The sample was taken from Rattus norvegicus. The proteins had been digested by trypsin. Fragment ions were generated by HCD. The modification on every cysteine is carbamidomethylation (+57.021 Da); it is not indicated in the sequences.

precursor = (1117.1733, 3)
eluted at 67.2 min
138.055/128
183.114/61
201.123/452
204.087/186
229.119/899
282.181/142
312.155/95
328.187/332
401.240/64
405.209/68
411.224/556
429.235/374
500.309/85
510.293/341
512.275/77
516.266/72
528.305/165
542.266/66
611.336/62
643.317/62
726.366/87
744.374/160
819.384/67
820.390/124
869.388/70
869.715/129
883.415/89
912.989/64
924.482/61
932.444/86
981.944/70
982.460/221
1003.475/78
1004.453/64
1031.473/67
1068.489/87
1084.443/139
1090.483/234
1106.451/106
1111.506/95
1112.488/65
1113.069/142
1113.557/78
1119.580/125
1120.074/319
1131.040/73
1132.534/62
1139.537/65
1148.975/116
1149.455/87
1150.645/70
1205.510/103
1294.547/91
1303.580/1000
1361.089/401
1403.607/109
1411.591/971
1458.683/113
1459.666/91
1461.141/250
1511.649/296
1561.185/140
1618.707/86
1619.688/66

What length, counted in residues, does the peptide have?
Number of residues: 30.

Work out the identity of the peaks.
{"y23 2+": 1303.580, "y25 2+": 1411.591, "b2": 229.119, "b4-H2O": 411.224, "a2": 201.123, "y24 2+": 1361.089, "b4": 429.235, "b5-H2O": 510.293, "b3": 328.187, "y27 2+": 1511.649, "y26 2+": 1461.141, "b5": 528.305, "b7": 744.374, "y28 2+": 1561.185, "y19 2+": 1084.443, "y20 2+": 1148.975, "y13": 1458.683, "y21 2+": 1205.510, "prec-NH3 3+": 1111.506, "internal-DPV": 312.155, "y23-H2O 2+": 1294.547, "b7-H2O": 726.366, "y8": 932.444, "y14": 1618.707, "a5": 500.309, "y9": 1003.475, "y3": 405.209, "y4": 542.266, "a4": 401.240, "y10": 1132.534, "b6-H2O": 611.336, "y5": 643.317}

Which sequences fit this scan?
VEVTVTDPVLESMSEDCPTQEASTTTHTER
Chance of being right: 99%

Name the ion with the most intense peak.
What appears at m/z 1303.580 is y23 2+, namely the last 23 residues (PVLESMSEDCPTQEASTTTHTER), charge 2+.

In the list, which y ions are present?
y3, y4, y5, y8, y9, y10, y13, y14, y19, y20, y21, y23, y24, y25, y26, y27 and y28.